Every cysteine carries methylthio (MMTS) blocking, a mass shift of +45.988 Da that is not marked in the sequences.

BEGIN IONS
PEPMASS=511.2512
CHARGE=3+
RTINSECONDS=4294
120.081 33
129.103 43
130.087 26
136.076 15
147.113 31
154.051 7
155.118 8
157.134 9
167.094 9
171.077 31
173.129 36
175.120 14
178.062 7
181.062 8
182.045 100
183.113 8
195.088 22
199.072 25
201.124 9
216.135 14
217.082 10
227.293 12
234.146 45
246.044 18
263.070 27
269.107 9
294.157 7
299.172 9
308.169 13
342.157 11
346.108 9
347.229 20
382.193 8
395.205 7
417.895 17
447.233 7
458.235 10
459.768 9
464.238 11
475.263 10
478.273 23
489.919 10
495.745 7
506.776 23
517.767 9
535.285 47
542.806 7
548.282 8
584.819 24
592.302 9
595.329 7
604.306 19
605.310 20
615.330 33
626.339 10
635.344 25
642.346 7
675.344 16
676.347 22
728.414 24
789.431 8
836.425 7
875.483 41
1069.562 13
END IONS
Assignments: imm. F at 120.08 | y1-H2O at 129.10 | y1-NH3 at 130.09 | y1 at 147.11 | internal GH-CO at 167.09 | internal TV-CO at 173.13 | internal TV-H2O at 183.11 | internal GH at 195.09 | b2-CH4SO at 199.07 | internal TV at 201.12 | y2-H2O at 216.14 | y2 at 234.15 | b2 at 263.07 | internal HM at 269.11 | internal VGH at 294.16 | y5++ at 308.17 | internal GHF at 342.16 | b3-H2O at 346.11 | y3 at 347.23 | internal IHM at 382.19 | internal TVGH at 395.21 | y4 at 478.27 | prec-CH4SO+++ at 489.92 | y8++ at 506.78 | y9++ at 535.29 | y10++ at 584.82 | y5 at 615.33 | y11-H2O++ at 626.34 | y11++ at 635.34 | y6 at 728.41 | y7 at 875.48 | y9 at 1069.56
Peptide call: DM[Oxidation]TVGHFIHMLSK [0.99]
Modifications: oxidation on M2
Elemental formula: C67H106N18O19S2
Calculated mass: 1530.7323 Da
Precursor error: -0.3 ppm
Intensity explained: 60%
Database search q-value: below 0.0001
Measured neutral mass: 1530.732 Da

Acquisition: Biological source: Arabidopsis thaliana. Experimental condition: strain: Col-0; material: seedlings, 7-day-old; extract: streptavidin pull-down of biotinylated proteins, on-bead trypsin digest. Digestion protease: trypsin. Instrument = Orbitrap Exploris 480; fragmentation = HCD.